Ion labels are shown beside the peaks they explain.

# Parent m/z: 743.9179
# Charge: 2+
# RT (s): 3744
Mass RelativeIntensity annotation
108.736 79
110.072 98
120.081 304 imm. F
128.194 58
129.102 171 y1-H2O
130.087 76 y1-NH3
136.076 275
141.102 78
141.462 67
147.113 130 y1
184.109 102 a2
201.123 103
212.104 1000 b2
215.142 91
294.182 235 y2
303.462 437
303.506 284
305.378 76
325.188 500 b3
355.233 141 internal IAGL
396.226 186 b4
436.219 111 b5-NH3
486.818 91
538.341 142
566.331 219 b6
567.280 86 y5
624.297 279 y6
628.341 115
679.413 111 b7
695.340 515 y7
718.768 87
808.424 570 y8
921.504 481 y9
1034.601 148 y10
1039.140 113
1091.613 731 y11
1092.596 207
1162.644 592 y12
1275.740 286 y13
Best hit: PNIAGLILAGSADFK [near certain, 99%]
Modifications: none
Molecular formula: C68H111N17O20
Intensity explained: 74%
Cleavages seen: 11 of 14
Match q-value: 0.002
Protein: Eukaryotic peptide chain release factor subunit 1 (eRF1, Q9VPH7)
Taxon: Drosophila melanogaster
Observed mass: 1485.821 Da

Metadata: The sample is from Drosophila melanogaster. Conditions of this sample: material: cultured cells; medium: Schneider's Drosophila medium; time: 48 h. Enzymatic digestion was performed using trypsin. Instrument: Q Exactive HF (fragmentation by HCD).